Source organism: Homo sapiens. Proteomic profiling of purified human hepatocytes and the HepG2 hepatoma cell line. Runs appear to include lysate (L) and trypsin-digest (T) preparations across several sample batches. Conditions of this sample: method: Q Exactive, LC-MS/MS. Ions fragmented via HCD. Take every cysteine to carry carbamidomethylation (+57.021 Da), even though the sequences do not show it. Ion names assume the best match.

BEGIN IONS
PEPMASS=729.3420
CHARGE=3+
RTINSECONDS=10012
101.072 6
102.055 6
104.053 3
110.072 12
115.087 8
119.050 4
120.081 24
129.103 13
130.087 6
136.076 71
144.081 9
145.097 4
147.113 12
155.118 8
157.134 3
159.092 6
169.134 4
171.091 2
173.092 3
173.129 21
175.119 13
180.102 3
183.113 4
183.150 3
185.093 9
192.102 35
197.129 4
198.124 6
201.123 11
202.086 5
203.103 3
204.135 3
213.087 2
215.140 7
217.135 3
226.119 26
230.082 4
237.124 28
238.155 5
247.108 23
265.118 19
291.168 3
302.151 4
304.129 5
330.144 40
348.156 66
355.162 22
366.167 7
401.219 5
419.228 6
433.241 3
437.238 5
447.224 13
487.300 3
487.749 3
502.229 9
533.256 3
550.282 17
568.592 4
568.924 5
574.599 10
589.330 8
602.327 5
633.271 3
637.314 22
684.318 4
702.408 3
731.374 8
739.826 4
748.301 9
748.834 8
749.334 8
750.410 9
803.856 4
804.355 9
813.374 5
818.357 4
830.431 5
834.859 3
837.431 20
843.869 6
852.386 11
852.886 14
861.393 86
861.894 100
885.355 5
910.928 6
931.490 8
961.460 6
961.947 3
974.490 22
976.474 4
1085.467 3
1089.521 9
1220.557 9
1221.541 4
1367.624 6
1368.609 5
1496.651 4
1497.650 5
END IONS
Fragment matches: 861.894 -> y14++ M+1, 861.393 -> y14++, 136.076 -> immonium Y, 348.156 -> b3-H2O, 237.124 -> a2, 226.119 -> int PQ, 120.081 -> immonium F, 247.108 -> b2-H2O, 637.314 -> y5, 974.490 -> y8, 355.162 -> int PQE, 173.129 -> int TV-CO, 837.431 -> y7, 265.118 -> b2, 550.282 -> y4, 852.886 -> y14-NH3++, 447.224 -> b4-H2O, 175.119 -> y1, 110.072 -> immonium H, 852.386 -> y14-H2O++, 201.123 -> int TV, 748.301 -> int PQEFMD, 502.229 -> int PQEF, 185.093 -> int SP, 1220.557 -> y10, 804.355 -> y13-NH3++, 1089.521 -> y9, 749.334 -> y12++ M+1, 748.834 -> y12++, 366.167 -> b3, 101.072 -> immonium Q, 102.055 -> immonium E, 1367.624 -> y11, 961.460 -> y16++, 910.928 -> y15++, 198.124 -> int PQ-CO, 197.129 -> int VP, 803.856 -> y13-H2O++, 183.113 -> int TV-H2O, 684.318 -> y11++, 169.134 -> int VP-CO, 533.256 -> y4-NH3, 203.103 -> int TT, 104.053 -> immonium M, 487.749 -> y8++, 633.271 -> int PQEFM
Possible identities:
  YTTVPQEFMDHSISPFMR (very high, 99%)
Modified residues: none; Elemental formula: C98H144N24O29S2; Cleavages seen: 12 of 17; Protein: Sulfotransferase 1A1 (SULT1A1, P50225); Residues: 240-257; Taxon: Homo sapiens; Observed mass: 2185.004 Da; Order not shown by the fragments: Y1-T2, P5-Q6, S12-I13, P15-M17